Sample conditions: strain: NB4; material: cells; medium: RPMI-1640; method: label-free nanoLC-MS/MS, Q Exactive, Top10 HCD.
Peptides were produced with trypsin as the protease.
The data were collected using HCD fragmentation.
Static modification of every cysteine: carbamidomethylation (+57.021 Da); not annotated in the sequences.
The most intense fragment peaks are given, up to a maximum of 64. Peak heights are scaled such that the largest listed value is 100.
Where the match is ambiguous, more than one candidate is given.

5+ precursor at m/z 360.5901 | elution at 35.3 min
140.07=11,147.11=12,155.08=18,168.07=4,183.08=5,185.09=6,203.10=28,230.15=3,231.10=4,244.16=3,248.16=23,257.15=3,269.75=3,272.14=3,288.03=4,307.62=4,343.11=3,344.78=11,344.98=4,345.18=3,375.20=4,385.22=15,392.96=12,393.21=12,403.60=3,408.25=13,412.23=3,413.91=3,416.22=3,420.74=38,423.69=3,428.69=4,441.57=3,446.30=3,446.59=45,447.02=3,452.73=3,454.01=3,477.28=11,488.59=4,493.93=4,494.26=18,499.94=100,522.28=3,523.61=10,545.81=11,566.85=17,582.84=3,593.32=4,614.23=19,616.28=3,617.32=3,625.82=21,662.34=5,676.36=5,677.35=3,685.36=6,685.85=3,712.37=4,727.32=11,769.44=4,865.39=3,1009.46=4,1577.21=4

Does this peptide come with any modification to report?
Negative.

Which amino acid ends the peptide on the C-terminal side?
Lysine (K)

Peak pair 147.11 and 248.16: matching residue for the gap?
The gap is 101.05, which matches threonine (T), residue mass 101.05.

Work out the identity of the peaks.
147.11,y1
248.16,y2
769.44,y6
385.22,y6++
257.15,y6+++
420.74,y7++
477.28,y8++
408.25,y10+++
446.59,y11+++
499.94,y12+++
523.61,y13+++
231.10,b2
423.69,b7++
230.15,y2-H2O
412.23,y7-NH3++
203.10,a2
272.14,internal DR
522.28,internal HRVE

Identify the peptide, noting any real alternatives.
1. TEACDRLLAHRVETK (near certain, 99%)

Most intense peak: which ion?
The ion y12+++ gives the peak at m/z 499.94; it corresponds to the last 12 residues (CDRLLAHRVETK), charge 3+.

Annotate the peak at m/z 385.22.
Assignment for m/z 385.22: y6++, i.e. the last 6 residues (HRVETK), charge 2+.

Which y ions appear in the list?
y1, y2, y6, y7, y8, y10, y11, y12 and y13.